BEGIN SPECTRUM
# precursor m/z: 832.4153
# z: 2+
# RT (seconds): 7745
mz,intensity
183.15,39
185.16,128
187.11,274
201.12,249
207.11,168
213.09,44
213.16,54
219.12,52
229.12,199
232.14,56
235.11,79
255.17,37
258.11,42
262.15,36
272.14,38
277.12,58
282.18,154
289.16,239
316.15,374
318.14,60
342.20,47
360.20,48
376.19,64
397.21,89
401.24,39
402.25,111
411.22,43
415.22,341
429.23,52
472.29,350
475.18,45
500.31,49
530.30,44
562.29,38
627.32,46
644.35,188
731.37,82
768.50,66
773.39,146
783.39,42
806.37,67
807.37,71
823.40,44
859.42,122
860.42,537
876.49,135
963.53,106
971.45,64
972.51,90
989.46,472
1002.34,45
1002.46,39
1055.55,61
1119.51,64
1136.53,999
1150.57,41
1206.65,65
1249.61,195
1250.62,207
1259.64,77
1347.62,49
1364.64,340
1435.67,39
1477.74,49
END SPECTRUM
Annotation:
- 1136.53: y10+
- 860.42: y8+
- 989.46: y9+
- 316.15: internal SID
- 415.22: b4+
- 1364.64: y12+
- 187.11: b2+
- 201.12: internal SI
- 289.16: y3+
- 1250.62: y11+ M+1
- 229.12: internal ID
- 1249.61: y11+
- 644.35: y6+
- 282.18: b3-H2O+
- 773.39: y7+
- 402.25: y4+
- 397.21: b4-H2O+
- 971.45: y9-H2O+
- 376.19: internal DIF
- 1119.51: y10-NH3+
- 277.12: internal FE
- 232.14: y2+
- 429.23: internal SIDI
- 1347.62: y12-NH3+
- 1477.74: y13+
- 342.20: internal IDI
- 627.32: y6-NH3+
- 530.30: y5+
- 272.14: y3-NH3+
Proposed sequence: VSIDIFESENQIGGR (99%)
PTMs: none; Formula: C71H114N20O26; Calculated monoisotopic mass: 1662.8213 Da; Explained intensity: 69%; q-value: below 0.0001

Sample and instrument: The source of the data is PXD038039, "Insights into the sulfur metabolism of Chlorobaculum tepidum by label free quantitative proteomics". Sample origin: Chlorobaculum tepidum TLS. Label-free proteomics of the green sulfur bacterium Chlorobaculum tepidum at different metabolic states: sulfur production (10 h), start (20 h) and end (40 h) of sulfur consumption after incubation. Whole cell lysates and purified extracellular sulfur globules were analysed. Sample conditions: material: whole cell lysate; time: 20 hours post incubation. The proteins underwent trypsin digestion. Ions fragmented via HCD.